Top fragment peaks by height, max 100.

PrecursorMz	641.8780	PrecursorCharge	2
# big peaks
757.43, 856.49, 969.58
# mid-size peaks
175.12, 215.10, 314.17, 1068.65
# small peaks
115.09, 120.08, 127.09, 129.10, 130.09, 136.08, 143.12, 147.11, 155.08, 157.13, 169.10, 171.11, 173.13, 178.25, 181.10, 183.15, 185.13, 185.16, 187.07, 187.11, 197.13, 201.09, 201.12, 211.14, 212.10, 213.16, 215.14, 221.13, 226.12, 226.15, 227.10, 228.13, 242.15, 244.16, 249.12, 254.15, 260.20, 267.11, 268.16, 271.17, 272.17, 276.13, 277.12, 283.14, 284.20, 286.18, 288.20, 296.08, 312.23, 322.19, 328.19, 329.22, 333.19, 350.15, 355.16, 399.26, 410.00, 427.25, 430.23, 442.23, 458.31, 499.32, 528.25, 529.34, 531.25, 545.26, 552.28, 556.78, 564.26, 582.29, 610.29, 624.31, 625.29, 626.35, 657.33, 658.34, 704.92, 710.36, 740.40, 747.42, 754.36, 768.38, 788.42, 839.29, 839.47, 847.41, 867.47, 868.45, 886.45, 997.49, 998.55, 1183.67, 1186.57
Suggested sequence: VDVLVNNAGILR
Estimated probability: 0.99
Modified residues: none; Chemical formula: C56H99N17O17; Monoisotopic mass: 1281.7405 Da; Intensity explained: 64%; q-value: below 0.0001; Protein match: Peroxisomal multifunctional enzyme type 2 (g.27753, A0A1B6F4C3); Position in protein: 92-103; Neutral mass: 1281.741 Da; Residues whose order the peaks leave open: G9-I10
What each peak is: {"int(GI-CO)": 143.12, "int(GI)": 171.11, "y(1)": 175.12, "int(VL-CO)": 185.16, "a(2)": 187.11, "int(VL)": 213.16, "b(2)": 215.10, "int(AGI)": 242.15, "y(2)-NH3": 271.17, "int(GIL)": 284.20, "a(3)": 286.18, "y(2)": 288.20, "int(VLV)": 312.23, "b(3)": 314.17, "int(DVL)": 328.19, "a(4)": 399.26, "b(4)": 427.25, "y(4)": 458.31, "y(5)": 529.34, "y(7)-NH3": 740.40, "y(7)": 757.43, "y(8)-NH3": 839.47, "y(8)": 856.49, "y(9)": 969.58, "y(10)": 1068.65, "y(11)": 1183.67}

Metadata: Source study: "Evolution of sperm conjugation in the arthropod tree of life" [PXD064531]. Recorded for this sample: organism: Cuerna striata; material: spermatostyles (pooled from several males); extract: SDS-PAGE gel slice, in-gel tryptic digest; fraction: gel slice 2. enzyme=trypsin. The data come from Orbitrap Fusion Lumos.